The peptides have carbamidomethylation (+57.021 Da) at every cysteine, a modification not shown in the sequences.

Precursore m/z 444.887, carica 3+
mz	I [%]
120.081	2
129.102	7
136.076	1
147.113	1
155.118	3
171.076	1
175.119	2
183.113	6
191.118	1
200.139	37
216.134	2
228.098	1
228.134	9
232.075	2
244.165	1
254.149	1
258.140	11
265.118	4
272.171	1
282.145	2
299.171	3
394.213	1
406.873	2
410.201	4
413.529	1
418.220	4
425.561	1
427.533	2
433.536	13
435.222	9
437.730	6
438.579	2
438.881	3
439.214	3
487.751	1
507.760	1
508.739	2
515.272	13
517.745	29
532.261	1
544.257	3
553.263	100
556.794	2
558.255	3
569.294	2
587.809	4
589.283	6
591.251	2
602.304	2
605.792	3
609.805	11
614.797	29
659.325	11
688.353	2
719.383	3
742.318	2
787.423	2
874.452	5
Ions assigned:
ion	m/z
y1	175.12
a2	200.14
internal SK	216.13
b2	228.13
internal AC	232.08
y4^2+	258.14
b3-17	282.15
b3	299.17
y7^2+	394.21
y11^3+	406.87
y3	418.22
y8^2+	437.73
p-18^3+	438.88
p-17^3+	439.21
y9-18^2+	508.74
y4	515.27
y9^2+	517.75
y10-18^2+	544.26
y10^2+	553.26
y5	602.30
y11^2+	609.81
y6	659.33
y7	787.42
y8	874.45
Interpretation: NLACSKGSPGWR, probability 0.99
PTMs: only the fixed ones; Cleavages seen: 10 of 11; Neutral mass: 1331.639 Da

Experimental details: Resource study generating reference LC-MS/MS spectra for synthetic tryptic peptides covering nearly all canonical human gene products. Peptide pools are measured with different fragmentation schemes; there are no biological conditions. Sample details: run type: standard. MS2 fragmentation method: HCD. Material: synthetic peptides.